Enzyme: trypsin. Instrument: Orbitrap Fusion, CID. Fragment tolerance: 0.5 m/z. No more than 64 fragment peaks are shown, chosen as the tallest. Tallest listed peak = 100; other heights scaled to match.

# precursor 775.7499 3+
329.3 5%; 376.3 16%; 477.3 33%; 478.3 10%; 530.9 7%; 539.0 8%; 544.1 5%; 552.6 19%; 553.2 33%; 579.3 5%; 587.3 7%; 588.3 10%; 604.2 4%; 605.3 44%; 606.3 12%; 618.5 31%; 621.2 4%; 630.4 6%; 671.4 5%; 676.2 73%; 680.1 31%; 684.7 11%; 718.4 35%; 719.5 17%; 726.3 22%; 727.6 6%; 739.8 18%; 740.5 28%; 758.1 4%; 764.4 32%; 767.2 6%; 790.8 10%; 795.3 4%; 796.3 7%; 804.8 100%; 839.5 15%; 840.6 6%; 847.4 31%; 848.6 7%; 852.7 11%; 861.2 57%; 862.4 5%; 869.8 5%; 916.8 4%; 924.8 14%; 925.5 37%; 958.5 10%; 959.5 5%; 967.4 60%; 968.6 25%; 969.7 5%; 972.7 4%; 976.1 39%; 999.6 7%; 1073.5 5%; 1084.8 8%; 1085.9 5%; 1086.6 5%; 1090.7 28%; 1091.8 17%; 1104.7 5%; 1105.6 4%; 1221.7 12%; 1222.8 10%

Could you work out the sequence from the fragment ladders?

With m/z 775.7499 and charge 3+, the precursor has a neutral mass of 2324.228 Da.

Here is the y series, read from the C-terminus and starting from water plus a proton (19.018):
y1 376.3: +357.3 = K(+229.16)
y2 477.3: +101.0 = T
y3 605.3: +128.0 = Q
y4 718.4: +113.1 = L/I
y5 847.4: +129.0 = E
y7 1090.7: +243.3 = perhaps D + Q, or E + N, or G + W, or R + S (order unknown)
y8 1221.7: +131.0 = M
Final y -> MH+: 1103.5 = a stretch of undetermined residues

b series (read from the N-terminus; start 1.007, a proton):
b1 329.3: +328.3 = V with the terminal +229.16
b3 579.3: +250.0 = perhaps H + L/I, or S + Y (order unknown)
b4 726.3: +147.0 = F
b5 839.5: +113.2 = L/I
b6 967.4: +127.9 = Q
b7 1104.7: +137.3 = H

Result: (+229.16)-V[250.0]FLQHM[243.3]ELQTK(+229.16), incomplete where a mass is shown. I and L are not distinguished.

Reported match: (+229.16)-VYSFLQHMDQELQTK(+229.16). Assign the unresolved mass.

Gap 250.0 -> YS (250.095)
Gap 243.3 -> DQ (243.086)
Calculated mass 2324.224 Da; observed 2324.228 Da.

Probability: 0.99
Fragment annotation: b1 329.3; y1 376.3; y2 477.3; y2 isotope 478.3; b7++ 553.2; b3 579.3; y3-H2O 587.3; y3-NH3 588.3; y3 605.3; y3 isotope 606.3; b8++ 618.5; b9++ 676.2; y9++ 680.1; y4 718.4; y4 isotope 719.5; b4 726.3; b10++ 739.8; b11++ 804.8; b5 839.5; b5 isotope 840.6; y5 847.4; y5 isotope 848.6; b12++ 861.2; b13++ 924.8; y6-NH3 958.5; y6-NH3 isotope 959.5; b6 967.4; y7-NH3 1073.5; b7-H2O 1086.6; y7 1090.7; y7 isotope 1091.8; b7 1104.7; y8 1221.7; y8 isotope 1222.8